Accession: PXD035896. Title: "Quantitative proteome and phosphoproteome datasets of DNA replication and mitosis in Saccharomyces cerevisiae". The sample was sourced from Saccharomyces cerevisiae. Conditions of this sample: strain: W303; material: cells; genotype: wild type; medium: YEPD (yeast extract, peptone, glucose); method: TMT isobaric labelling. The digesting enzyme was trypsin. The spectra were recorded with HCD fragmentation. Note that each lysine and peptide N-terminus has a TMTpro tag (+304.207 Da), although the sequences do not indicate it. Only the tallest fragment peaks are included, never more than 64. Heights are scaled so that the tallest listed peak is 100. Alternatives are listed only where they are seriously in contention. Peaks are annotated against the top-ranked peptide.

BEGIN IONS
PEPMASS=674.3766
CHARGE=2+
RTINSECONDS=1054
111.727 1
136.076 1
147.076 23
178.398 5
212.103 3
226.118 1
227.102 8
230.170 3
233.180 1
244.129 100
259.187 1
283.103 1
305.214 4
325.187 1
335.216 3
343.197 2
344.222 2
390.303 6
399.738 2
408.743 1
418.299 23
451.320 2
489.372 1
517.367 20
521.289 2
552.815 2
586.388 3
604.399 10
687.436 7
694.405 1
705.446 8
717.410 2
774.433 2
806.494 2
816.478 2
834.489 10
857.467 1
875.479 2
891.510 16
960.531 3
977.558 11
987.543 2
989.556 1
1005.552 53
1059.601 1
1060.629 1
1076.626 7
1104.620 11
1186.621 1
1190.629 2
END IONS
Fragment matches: 147.076: y1 +Q, 244.129: y2 +P, 343.197: y3 +V, 418.299: b1 +I, 517.367: b2 +V, 604.399: b3 +S, 705.446: b4 +T, 834.489: b5 +E, 891.510: b6 +G, 1005.552: b7 +N, 1104.620: b8 +V, 226.118: y2-H2O, 227.102: y2-NH3, 325.187: y3-H2O, 586.388: b3-H2O, 687.436: b4-H2O, 816.478: b5-H2O, 987.543: b7-H2O, 390.303: a1, 489.372: a2, 806.494: a5, 977.558: a7, 1076.626: a8, 305.214: tag ion
Plausible peptides:
#1 IVSTEGNVPQ, probability 0.99
Calculated monoisotopic mass: 1346.7366 Da
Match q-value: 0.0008
Neutral mass: 1346.739 Da